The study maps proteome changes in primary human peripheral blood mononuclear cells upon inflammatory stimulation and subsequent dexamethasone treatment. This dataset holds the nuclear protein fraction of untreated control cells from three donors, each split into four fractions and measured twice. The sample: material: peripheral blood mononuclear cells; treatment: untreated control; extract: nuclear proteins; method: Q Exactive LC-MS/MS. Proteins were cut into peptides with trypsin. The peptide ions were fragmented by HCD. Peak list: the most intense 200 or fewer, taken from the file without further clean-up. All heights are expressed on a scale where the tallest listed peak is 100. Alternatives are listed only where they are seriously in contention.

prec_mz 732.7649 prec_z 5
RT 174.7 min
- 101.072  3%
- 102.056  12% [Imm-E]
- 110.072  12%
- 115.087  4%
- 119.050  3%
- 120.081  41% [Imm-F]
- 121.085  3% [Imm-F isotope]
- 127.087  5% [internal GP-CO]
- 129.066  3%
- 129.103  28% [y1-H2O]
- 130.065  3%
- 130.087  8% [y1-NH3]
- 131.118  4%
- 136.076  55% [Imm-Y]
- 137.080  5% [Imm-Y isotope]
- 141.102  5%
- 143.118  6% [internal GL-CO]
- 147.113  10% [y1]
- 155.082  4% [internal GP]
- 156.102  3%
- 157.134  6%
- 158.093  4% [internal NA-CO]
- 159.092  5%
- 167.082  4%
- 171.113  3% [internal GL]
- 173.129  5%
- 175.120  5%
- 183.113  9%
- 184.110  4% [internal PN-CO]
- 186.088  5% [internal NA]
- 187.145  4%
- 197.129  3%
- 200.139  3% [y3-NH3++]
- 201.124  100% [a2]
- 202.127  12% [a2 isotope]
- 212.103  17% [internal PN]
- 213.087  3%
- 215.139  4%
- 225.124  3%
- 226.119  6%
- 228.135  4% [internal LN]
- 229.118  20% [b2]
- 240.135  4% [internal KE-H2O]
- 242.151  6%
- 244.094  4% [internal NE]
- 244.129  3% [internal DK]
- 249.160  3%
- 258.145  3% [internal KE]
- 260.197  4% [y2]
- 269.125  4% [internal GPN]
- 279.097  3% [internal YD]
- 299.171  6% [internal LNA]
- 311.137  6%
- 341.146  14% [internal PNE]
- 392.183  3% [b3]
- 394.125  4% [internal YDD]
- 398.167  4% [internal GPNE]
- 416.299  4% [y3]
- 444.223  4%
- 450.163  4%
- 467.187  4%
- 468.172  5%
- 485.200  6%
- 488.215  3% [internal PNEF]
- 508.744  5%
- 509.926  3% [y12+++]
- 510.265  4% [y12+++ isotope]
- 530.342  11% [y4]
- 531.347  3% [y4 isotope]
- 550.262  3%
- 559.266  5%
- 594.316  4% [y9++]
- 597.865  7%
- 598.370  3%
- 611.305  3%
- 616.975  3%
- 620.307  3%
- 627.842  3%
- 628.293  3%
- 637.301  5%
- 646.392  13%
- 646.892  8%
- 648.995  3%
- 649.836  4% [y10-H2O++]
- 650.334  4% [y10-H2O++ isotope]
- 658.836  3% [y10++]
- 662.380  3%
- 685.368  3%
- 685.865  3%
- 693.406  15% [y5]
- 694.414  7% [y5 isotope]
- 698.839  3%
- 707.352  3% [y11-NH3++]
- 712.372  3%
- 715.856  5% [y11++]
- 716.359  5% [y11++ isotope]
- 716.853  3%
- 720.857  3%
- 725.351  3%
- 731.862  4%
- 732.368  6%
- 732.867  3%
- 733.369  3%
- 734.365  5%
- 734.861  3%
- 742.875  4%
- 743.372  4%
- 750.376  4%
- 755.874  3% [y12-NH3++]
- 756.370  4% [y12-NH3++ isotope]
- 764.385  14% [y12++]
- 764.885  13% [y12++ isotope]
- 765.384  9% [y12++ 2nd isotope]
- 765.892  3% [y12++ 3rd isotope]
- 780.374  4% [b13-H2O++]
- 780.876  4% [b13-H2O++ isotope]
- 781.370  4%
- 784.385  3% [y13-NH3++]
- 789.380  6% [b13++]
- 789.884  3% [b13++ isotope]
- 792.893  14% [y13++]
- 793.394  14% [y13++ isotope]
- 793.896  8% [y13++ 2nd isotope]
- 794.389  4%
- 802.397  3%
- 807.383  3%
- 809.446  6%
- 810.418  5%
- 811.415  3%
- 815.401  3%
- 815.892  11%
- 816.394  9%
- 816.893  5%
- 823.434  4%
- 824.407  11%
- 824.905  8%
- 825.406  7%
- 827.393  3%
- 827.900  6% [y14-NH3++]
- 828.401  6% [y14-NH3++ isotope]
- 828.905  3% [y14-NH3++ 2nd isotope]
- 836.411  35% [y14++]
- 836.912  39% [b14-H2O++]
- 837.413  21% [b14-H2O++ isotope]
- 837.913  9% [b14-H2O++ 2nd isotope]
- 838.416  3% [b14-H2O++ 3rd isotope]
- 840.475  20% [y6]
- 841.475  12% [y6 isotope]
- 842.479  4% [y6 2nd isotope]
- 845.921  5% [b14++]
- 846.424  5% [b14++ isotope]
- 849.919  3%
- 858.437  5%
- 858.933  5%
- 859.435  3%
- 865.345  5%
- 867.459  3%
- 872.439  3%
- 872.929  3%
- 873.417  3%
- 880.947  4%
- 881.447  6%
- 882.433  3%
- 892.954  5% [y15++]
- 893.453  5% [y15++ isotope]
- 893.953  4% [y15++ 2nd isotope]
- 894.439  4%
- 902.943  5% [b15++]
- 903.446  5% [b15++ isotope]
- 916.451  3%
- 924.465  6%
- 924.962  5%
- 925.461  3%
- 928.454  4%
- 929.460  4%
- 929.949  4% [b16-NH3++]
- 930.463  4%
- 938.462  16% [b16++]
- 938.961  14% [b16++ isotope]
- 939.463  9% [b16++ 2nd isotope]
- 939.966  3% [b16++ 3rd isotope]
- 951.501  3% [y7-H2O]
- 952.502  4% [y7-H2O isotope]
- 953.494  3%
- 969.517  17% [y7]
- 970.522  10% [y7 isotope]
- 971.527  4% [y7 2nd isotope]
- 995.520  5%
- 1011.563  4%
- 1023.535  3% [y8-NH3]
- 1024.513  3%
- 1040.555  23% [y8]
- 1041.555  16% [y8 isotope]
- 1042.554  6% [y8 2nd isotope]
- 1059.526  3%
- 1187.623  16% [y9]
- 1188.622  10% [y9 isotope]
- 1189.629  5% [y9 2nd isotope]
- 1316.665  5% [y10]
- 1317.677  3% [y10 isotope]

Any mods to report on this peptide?
No modification to report.

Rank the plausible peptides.
DLYDDKDGLRKEELNAISGPNEFAEFYNRLK
Estimated confidence: almost certain, 99%

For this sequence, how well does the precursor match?
Calculated m/z: 732.7653; error: -0.6 ppm.